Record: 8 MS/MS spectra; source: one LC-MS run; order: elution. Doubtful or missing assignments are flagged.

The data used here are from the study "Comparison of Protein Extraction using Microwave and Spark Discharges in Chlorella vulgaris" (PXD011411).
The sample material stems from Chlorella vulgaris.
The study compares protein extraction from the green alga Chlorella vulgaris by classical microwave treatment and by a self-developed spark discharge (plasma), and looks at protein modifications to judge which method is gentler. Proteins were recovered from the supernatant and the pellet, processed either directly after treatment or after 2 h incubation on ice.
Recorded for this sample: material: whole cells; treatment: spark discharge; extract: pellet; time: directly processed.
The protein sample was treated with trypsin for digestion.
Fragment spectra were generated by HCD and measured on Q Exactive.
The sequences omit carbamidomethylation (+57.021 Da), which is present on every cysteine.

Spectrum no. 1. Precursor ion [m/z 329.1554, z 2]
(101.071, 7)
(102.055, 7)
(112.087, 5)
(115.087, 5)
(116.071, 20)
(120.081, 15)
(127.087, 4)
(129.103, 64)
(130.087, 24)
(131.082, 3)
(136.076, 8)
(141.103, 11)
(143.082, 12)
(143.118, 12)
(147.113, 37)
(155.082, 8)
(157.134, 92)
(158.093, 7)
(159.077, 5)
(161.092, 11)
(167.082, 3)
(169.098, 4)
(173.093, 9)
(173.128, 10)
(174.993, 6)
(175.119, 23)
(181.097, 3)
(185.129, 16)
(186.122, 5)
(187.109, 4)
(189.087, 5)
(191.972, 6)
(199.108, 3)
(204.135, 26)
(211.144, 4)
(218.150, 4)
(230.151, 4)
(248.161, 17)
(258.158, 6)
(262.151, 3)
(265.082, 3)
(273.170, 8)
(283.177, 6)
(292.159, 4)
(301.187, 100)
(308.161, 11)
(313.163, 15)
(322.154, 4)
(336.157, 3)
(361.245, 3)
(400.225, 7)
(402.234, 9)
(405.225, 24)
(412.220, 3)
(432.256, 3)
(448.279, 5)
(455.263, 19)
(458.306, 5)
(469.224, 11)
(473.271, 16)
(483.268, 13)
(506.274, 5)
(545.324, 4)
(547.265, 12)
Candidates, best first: no reliable match

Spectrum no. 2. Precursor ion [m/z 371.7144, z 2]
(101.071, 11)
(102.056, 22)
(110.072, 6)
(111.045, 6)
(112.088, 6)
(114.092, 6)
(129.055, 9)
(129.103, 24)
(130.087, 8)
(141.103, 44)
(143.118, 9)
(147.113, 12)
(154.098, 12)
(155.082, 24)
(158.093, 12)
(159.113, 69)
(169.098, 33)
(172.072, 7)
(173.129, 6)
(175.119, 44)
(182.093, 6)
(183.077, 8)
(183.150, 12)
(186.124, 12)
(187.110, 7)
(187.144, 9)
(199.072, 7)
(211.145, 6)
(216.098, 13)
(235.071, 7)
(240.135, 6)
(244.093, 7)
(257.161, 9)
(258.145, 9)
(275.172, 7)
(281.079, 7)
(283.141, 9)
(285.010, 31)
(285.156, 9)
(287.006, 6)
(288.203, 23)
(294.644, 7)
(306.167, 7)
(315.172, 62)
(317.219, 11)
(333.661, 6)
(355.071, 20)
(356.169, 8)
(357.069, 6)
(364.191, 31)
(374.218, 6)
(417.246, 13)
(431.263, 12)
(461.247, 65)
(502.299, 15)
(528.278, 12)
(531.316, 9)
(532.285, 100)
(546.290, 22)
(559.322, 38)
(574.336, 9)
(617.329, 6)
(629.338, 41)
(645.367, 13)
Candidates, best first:
#1 LPASAQR, probability 85%
#2 something else, probability 15%
Annotation:
(101.071, 11) <Imm-Q>
(102.056, 22) <?>
(110.072, 6) <?>
(111.045, 6) <?>
(112.088, 6) <Imm-R-NH3>
(114.092, 6) <?>
(129.055, 9) <?>
(129.103, 24) <?>
(130.087, 8) <?>
(141.103, 44) <?>
(143.118, 9) <?>
(147.113, 12) <?>
(154.098, 12) <?>
(155.082, 24) <?>
(158.093, 12) <y1-NH3>
(159.113, 69) <?>
(169.098, 33) <?>
(172.072, 7) <?>
(173.129, 6) <?>
(175.119, 44) <y1>
(182.093, 6) <?>
(183.077, 8) <?>
(183.150, 12) <a2>
(186.124, 12) <?>
(187.110, 7) <?>
(187.144, 9) <?>
(199.072, 7) <?>
(211.145, 6) <b2>
(216.098, 13) <?>
(235.071, 7) <?>
(240.135, 6) <?>
(244.093, 7) <?>
(257.161, 9) <?>
(258.145, 9) <?>
(275.172, 7) <?>
(281.079, 7) <?>
(283.141, 9) <?>
(285.010, 31) <?>
(285.156, 9) <?>
(287.006, 6) <?>
(288.203, 23) <?>
(294.644, 7) <?>
(306.167, 7) <y6-H2O²⁺>
(315.172, 62) <y6²⁺>
(317.219, 11) <?>
(333.661, 6) <?>
(355.071, 20) <?>
(356.169, 8) <?>
(357.069, 6) <?>
(364.191, 31) <?>
(374.218, 6) <y3>
(417.246, 13) <?>
(431.263, 12) <?>
(461.247, 65) <y4>
(502.299, 15) <?>
(528.278, 12) <?>
(531.316, 9) <?>
(532.285, 100) <y5>
(546.290, 22) <?>
(559.322, 38) <?>
(574.336, 9) <?>
(617.329, 6) <?>
(629.338, 41) <y6>
(645.367, 13) <?>

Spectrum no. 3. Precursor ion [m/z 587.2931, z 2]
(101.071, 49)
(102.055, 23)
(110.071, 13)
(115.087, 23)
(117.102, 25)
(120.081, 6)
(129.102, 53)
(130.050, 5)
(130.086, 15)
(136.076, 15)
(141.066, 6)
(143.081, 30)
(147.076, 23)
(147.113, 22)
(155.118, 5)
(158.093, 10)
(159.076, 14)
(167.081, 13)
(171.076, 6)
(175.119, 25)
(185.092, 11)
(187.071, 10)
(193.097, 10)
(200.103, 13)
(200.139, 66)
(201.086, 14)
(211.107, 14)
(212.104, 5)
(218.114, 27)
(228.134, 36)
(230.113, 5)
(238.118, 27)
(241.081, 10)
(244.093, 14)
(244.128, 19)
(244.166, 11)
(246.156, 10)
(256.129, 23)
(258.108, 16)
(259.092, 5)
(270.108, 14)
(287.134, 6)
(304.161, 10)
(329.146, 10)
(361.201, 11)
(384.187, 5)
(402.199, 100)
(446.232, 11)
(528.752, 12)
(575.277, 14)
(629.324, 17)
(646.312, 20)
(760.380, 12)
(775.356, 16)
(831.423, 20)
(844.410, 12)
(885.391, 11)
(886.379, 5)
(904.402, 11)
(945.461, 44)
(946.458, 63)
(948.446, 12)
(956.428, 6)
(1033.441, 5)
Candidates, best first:
#1 EGGVAATPASEGK, probability 55%
#2 ADAAATTQAEPK, probability 10%
#3 something else, probability 35%
The evidence is split between these peptides.
Annotation, taking the likeliest candidate:
(101.071, 49) <?>
(102.055, 23) <a1>
(110.071, 13) <?>
(115.087, 23) <?>
(117.102, 25) <?>
(120.081, 6) <?>
(129.102, 53) <y1-H2O>
(130.050, 5) <?>
(130.086, 15) <y1-NH3>
(136.076, 15) <?>
(141.066, 6) <?>
(143.081, 30) <?>
(147.076, 23) <?>
(147.113, 22) <y1>
(155.118, 5) <?>
(158.093, 10) <?>
(159.076, 14) <a2>
(167.081, 13) <?>
(171.076, 6) <?>
(175.119, 25) <?>
(185.092, 11) <?>
(187.071, 10) <b2>
(193.097, 10) <?>
(200.103, 13) <?>
(200.139, 66) <?>
(201.086, 14) <?>
(211.107, 14) <?>
(212.104, 5) <?>
(218.114, 27) <?>
(228.134, 36) <?>
(230.113, 5) <?>
(238.118, 27) <?>
(241.081, 10) <?>
(244.093, 14) <b3>
(244.128, 19) <?>
(244.166, 11) <?>
(246.156, 10) <?>
(256.129, 23) <?>
(258.108, 16) <?>
(259.092, 5) <?>
(270.108, 14) <?>
(287.134, 6) <?>
(304.161, 10) <?>
(329.146, 10) <?>
(361.201, 11) <?>
(384.187, 5) <?>
(402.199, 100) <y4-H2O>
(446.232, 11) <?>
(528.752, 12) <?>
(575.277, 14) <?>
(629.324, 17) <?>
(646.312, 20) <?>
(760.380, 12) <y8>
(775.356, 16) <?>
(831.423, 20) <y9>
(844.410, 12) <?>
(885.391, 11) <?>
(886.379, 5) <?>
(904.402, 11) <?>
(945.461, 44) <?>
(946.458, 63) <?>
(948.446, 12) <?>
(956.428, 6) <?>
(1033.441, 5) <?>

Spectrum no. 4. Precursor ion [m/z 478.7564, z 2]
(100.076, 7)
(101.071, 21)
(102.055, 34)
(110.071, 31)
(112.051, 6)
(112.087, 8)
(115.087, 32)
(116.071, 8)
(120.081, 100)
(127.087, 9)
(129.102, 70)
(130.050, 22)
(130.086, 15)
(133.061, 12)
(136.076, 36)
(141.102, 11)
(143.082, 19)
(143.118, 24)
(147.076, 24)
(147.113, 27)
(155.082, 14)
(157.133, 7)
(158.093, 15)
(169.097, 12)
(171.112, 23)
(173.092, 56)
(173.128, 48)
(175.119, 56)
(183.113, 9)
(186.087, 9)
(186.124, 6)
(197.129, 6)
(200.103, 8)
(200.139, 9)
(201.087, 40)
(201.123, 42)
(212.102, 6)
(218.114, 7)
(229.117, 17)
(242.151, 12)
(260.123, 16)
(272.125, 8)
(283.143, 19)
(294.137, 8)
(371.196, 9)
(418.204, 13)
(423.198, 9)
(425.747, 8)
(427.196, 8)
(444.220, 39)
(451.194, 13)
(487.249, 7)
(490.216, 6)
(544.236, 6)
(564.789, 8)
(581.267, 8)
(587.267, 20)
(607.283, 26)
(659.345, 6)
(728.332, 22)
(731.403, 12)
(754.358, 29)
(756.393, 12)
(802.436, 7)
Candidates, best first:
#1 VAAEVPATAQ, probability 85%
#2 something else, probability 15%
Annotation:
(100.076, 7) <?>
(101.071, 21) <Imm-Q>
(102.055, 34) <Imm-E>
(110.071, 31) <?>
(112.051, 6) <?>
(112.087, 8) <?>
(115.087, 32) <?>
(116.071, 8) <?>
(120.081, 100) <?>
(127.087, 9) <?>
(129.102, 70) <?>
(130.050, 22) <y1-NH3>
(130.086, 15) <?>
(133.061, 12) <?>
(136.076, 36) <?>
(141.102, 11) <?>
(143.082, 19) <?>
(143.118, 24) <a2>
(147.076, 24) <y1>
(147.113, 27) <?>
(155.082, 14) <?>
(157.133, 7) <?>
(158.093, 15) <?>
(169.097, 12) <?>
(171.112, 23) <b2>
(173.092, 56) <?>
(173.128, 48) <?>
(175.119, 56) <?>
(183.113, 9) <?>
(186.087, 9) <?>
(186.124, 6) <?>
(197.129, 6) <?>
(200.103, 8) <y2-H2O>
(200.139, 9) <?>
(201.087, 40) <y2-NH3>
(201.123, 42) <?>
(212.102, 6) <?>
(218.114, 7) <y2>
(229.117, 17) <?>
(242.151, 12) <b3>
(260.123, 16) <?>
(272.125, 8) <?>
(283.143, 19) <?>
(294.137, 8) <?>
(371.196, 9) <b4>
(418.204, 13) <?>
(423.198, 9) <?>
(425.747, 8) <?>
(427.196, 8) <?>
(444.220, 39) <?>
(451.194, 13) <?>
(487.249, 7) <y5>
(490.216, 6) <?>
(544.236, 6) <?>
(564.789, 8) <?>
(581.267, 8) <?>
(587.267, 20) <?>
(607.283, 26) <?>
(659.345, 6) <?>
(728.332, 22) <?>
(731.403, 12) <?>
(754.358, 29) <?>
(756.393, 12) <?>
(802.436, 7) <?>

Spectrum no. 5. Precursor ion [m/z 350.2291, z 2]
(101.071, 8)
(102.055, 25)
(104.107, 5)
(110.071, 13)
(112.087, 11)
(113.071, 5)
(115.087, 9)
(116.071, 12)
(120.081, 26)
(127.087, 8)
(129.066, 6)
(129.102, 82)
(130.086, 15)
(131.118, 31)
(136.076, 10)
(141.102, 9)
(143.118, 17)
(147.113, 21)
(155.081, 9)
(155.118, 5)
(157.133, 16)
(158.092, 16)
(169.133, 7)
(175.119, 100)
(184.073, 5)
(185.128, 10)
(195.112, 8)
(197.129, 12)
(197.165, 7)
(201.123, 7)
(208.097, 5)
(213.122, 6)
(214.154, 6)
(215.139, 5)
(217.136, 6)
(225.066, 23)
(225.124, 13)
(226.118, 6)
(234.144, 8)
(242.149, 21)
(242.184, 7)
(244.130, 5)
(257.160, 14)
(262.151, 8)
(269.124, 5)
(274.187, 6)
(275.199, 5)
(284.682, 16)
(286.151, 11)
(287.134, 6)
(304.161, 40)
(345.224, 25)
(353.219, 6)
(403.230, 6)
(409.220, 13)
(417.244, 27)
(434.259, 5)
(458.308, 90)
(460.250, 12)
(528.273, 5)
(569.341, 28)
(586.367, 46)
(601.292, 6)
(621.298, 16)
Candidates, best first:
#1 LAGLGLR, probability 35%
#2 LAVAAVR, probability 10%
#3 something else, probability 55%
The evidence is split between these peptides.
Annotation, taking the likeliest candidate:
(101.071, 8) <?>
(102.055, 25) <?>
(104.107, 5) <?>
(110.071, 13) <?>
(112.087, 11) <Imm-R-NH3>
(113.071, 5) <?>
(115.087, 9) <?>
(116.071, 12) <?>
(120.081, 26) <?>
(127.087, 8) <?>
(129.066, 6) <?>
(129.102, 82) <?>
(130.086, 15) <?>
(131.118, 31) <?>
(136.076, 10) <?>
(141.102, 9) <?>
(143.118, 17) <?>
(147.113, 21) <?>
(155.081, 9) <?>
(155.118, 5) <?>
(157.133, 16) <a2>
(158.092, 16) <y1-NH3>
(169.133, 7) <?>
(175.119, 100) <y1>
(184.073, 5) <?>
(185.128, 10) <b2>
(195.112, 8) <?>
(197.129, 12) <?>
(197.165, 7) <?>
(201.123, 7) <?>
(208.097, 5) <?>
(213.122, 6) <?>
(214.154, 6) <a3>
(215.139, 5) <?>
(217.136, 6) <?>
(225.066, 23) <?>
(225.124, 13) <?>
(226.118, 6) <?>
(234.144, 8) <?>
(242.149, 21) <b3>
(242.184, 7) <?>
(244.130, 5) <?>
(257.160, 14) <?>
(262.151, 8) <?>
(269.124, 5) <?>
(274.187, 6) <?>
(275.199, 5) <?>
(284.682, 16) <?>
(286.151, 11) <?>
(287.134, 6) <?>
(304.161, 40) <?>
(345.224, 25) <y3>
(353.219, 6) <?>
(403.230, 6) <?>
(409.220, 13) <?>
(417.244, 27) <?>
(434.259, 5) <?>
(458.308, 90) <y4>
(460.250, 12) <?>
(528.273, 5) <?>
(569.341, 28) <y6-NH3>
(586.367, 46) <y6>
(601.292, 6) <?>
(621.298, 16) <?>

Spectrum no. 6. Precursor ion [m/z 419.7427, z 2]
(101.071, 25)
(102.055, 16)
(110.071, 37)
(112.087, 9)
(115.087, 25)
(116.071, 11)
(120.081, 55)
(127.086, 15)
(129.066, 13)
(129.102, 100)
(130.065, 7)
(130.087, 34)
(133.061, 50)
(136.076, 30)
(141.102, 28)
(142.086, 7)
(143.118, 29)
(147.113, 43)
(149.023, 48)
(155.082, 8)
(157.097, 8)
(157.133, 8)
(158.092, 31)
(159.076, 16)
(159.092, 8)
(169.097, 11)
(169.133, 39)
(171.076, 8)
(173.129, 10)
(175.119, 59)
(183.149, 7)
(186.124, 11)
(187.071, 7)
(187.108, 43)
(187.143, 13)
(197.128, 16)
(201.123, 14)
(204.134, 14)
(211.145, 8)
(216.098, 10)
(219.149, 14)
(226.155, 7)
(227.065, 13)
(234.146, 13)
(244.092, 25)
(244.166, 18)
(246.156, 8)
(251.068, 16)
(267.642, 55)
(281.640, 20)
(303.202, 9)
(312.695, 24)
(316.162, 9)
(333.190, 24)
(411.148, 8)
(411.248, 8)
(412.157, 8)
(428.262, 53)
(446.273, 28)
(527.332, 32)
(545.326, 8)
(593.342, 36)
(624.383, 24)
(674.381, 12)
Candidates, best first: no confident match

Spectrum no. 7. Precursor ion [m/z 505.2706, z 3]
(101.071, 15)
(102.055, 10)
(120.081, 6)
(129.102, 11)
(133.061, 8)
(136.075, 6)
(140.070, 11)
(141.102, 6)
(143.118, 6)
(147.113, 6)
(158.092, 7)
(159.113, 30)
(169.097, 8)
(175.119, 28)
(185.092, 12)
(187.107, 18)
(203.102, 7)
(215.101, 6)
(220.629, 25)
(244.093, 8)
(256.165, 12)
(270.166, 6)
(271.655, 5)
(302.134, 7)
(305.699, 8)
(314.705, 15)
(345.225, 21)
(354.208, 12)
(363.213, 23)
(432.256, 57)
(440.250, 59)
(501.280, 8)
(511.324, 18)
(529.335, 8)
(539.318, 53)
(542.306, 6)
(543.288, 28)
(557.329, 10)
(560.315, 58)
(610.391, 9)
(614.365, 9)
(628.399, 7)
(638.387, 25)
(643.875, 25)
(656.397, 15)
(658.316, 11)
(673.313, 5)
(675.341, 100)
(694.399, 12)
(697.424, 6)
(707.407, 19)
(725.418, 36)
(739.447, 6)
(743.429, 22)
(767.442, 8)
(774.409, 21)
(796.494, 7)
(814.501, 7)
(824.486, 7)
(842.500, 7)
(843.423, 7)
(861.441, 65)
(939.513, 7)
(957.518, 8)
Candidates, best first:
#1 TPNLLVSDNWQVK, probability 35%
#2 KATEENVQLGPATR, probability 20%
#3 something else, probability 45%
The evidence is split between these peptides.
Annotation, taking the likeliest candidate:
(101.071, 15) <Imm-Q>
(102.055, 10) <?>
(120.081, 6) <?>
(129.102, 11) <y1-H2O>
(133.061, 8) <?>
(136.075, 6) <?>
(140.070, 11) <?>
(141.102, 6) <?>
(143.118, 6) <?>
(147.113, 6) <y1>
(158.092, 7) <?>
(159.113, 30) <?>
(169.097, 8) <?>
(175.119, 28) <?>
(185.092, 12) <?>
(187.107, 18) <?>
(203.102, 7) <?>
(215.101, 6) <?>
(220.629, 25) <?>
(244.093, 8) <?>
(256.165, 12) <?>
(270.166, 6) <?>
(271.655, 5) <?>
(302.134, 7) <int. VSD>
(305.699, 8) <?>
(314.705, 15) <?>
(345.225, 21) <?>
(354.208, 12) <?>
(363.213, 23) <?>
(432.256, 57) <?>
(440.250, 59) <?>
(501.280, 8) <?>
(511.324, 18) <a5>
(529.335, 8) <?>
(539.318, 53) <b5>
(542.306, 6) <y4-H2O>
(543.288, 28) <y4-NH3>
(557.329, 10) <?>
(560.315, 58) <y4>
(610.391, 9) <a6>
(614.365, 9) <?>
(628.399, 7) <?>
(638.387, 25) <b6>
(643.875, 25) <?>
(656.397, 15) <?>
(658.316, 11) <?>
(673.313, 5) <?>
(675.341, 100) <?>
(694.399, 12) <?>
(697.424, 6) <a7>
(707.407, 19) <b7-H2O>
(725.418, 36) <b7>
(739.447, 6) <?>
(743.429, 22) <?>
(767.442, 8) <?>
(774.409, 21) <?>
(796.494, 7) <?>
(814.501, 7) <?>
(824.486, 7) <?>
(842.500, 7) <?>
(843.423, 7) <?>
(861.441, 65) <?>
(939.513, 7) <?>
(957.518, 8) <?>

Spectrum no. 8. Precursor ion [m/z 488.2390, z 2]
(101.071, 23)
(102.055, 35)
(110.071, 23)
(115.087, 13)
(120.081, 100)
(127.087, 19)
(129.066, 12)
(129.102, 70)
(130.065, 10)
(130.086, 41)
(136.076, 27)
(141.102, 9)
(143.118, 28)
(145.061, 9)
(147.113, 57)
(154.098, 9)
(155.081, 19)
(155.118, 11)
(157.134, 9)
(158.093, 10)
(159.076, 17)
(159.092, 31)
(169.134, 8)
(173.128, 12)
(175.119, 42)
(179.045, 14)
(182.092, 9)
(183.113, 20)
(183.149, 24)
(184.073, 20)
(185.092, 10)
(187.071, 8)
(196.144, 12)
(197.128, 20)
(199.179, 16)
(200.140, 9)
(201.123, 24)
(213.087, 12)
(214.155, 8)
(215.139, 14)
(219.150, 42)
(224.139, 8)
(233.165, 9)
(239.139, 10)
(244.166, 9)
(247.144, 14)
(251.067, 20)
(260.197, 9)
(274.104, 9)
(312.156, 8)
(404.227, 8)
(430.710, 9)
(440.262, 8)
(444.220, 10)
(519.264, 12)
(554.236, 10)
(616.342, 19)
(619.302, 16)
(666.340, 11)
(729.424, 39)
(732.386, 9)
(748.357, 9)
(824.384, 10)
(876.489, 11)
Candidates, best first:
#1 QAAWDAWK, probability 65%
#2 something else, probability 35%
Annotation:
(101.071, 23) <a1>
(102.055, 35) <?>
(110.071, 23) <?>
(115.087, 13) <?>
(120.081, 100) <?>
(127.087, 19) <?>
(129.066, 12) <?>
(129.102, 70) <y1-H2O>
(130.065, 10) <?>
(130.086, 41) <y1-NH3>
(136.076, 27) <?>
(141.102, 9) <?>
(143.118, 28) <?>
(145.061, 9) <?>
(147.113, 57) <y1>
(154.098, 9) <?>
(155.081, 19) <?>
(155.118, 11) <?>
(157.134, 9) <?>
(158.093, 10) <?>
(159.076, 17) <?>
(159.092, 31) <Imm-W>
(169.134, 8) <?>
(173.128, 12) <?>
(175.119, 42) <?>
(179.045, 14) <?>
(182.092, 9) <b2-H2O>
(183.113, 20) <?>
(183.149, 24) <?>
(184.073, 20) <?>
(185.092, 10) <?>
(187.071, 8) <?>
(196.144, 12) <?>
(197.128, 20) <?>
(199.179, 16) <?>
(200.140, 9) <?>
(201.123, 24) <?>
(213.087, 12) <?>
(214.155, 8) <?>
(215.139, 14) <?>
(219.150, 42) <?>
(224.139, 8) <?>
(233.165, 9) <?>
(239.139, 10) <?>
(244.166, 9) <?>
(247.144, 14) <?>
(251.067, 20) <?>
(260.197, 9) <?>
(274.104, 9) <?>
(312.156, 8) <?>
(404.227, 8) <y3>
(430.710, 9) <?>
(440.262, 8) <?>
(444.220, 10) <?>
(519.264, 12) <y4>
(554.236, 10) <b5-H2O>
(616.342, 19) <?>
(619.302, 16) <?>
(666.340, 11) <?>
(729.424, 39) <?>
(732.386, 9) <?>
(748.357, 9) <?>
(824.384, 10) <?>
(876.489, 11) <?>